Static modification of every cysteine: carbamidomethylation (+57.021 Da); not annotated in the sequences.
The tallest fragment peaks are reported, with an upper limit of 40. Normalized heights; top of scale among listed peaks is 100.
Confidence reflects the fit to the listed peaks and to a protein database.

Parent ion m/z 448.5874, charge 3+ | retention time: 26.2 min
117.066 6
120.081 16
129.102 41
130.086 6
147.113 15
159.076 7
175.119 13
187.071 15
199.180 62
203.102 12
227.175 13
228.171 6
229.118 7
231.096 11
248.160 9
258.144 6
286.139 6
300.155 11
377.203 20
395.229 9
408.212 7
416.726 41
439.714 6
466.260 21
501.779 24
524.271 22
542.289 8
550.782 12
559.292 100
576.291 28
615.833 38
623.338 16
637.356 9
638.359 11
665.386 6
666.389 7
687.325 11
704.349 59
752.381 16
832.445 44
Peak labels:
| m/z | ion |
|---|---|
| 159.076 | int DA-CO |
| 175.119 | y1 |
| 187.071 | int DA |
| 199.180 | a2 |
| 227.175 | b2 |
| 228.171 | int VK |
| 229.118 | int LD |
| 286.139 | int DAV |
| 300.155 | int LDA |
| 395.229 | b4-H2O |
| 408.212 | y6-NH3++ |
| 416.726 | y6++ |
| 466.260 | y7++ |
| 501.779 | y8++ |
| 550.782 | y9-NH3++ |
| 559.292 | y9++ |
| 576.291 | y4 |
| 615.833 | y10++ |
| 687.325 | y5-NH3 |
| 704.349 | y5 |
| 832.445 | y6 |
Sequence: LLDAVKQCQIR
Match confidence: very strong, 99%
Modifications: only the fixed ones; Molecular formula: C57H102N18O17S; Theoretical neutral mass: 1342.7391 Da; Mass error: +0.9 ppm; Share of listed intensity explained: 69%; Bonds covered: 8 of 10; Measured neutral mass: 1342.740 Da; Order not shown by the fragments: C8-I10

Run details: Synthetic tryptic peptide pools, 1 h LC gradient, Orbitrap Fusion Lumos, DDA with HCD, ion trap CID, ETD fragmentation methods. Conditions of this sample: run type: standard; material: synthetic tryptic peptide pool. The fragmentation method was HCD. Sample: chemically synthesised peptides.